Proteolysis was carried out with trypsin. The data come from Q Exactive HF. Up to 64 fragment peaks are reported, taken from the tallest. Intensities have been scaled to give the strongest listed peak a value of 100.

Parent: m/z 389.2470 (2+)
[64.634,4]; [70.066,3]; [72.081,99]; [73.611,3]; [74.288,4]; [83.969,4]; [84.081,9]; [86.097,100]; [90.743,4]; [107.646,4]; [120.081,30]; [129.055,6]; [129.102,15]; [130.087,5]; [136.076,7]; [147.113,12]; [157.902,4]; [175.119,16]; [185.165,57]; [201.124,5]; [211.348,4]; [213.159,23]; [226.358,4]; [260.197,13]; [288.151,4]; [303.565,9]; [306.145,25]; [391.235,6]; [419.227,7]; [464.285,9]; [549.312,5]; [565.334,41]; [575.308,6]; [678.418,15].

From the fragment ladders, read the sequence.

In neutral form, the 2+ precursor at m/z 389.2470 has a mass of 776.479 Da.

y ions read from the C-terminal end; the starting point is water plus a proton (19.018):
y1 147.113: +128.095 = K
y2 260.197: +113.084 = L/I
y4 464.285: +204.088 = a gap (could be F + G, in either order)
y5 565.334: +101.049 = T
y6 678.418: +113.084 = L/I
From: last y ion; to: whole peptide (MH+); difference: 99.07 = V

So far the sequence reads VLT<204.088>LK, with masses in place of the unread parts. Read L as L or I.

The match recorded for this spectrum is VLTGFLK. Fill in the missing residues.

GF weighs 204.090, for the gap of 204.088.
Peptide mass: 776.480 Da (calculated).

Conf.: very strong, 98%
Peak identities: 147.113 -> y1, 260.197 -> y2, 464.285 -> y4, 565.334 -> y5, 678.418 -> y6, 213.159 -> b2, 129.102 -> y1-H2O, 130.087 -> y1-NH3, 185.165 -> a2, 306.145 -> internal TGF, 419.227 -> internal LTGF, 72.081 -> immonium V, 84.081 -> immonium K-NH3, 86.097 -> immonium L/I, 120.081 -> immonium F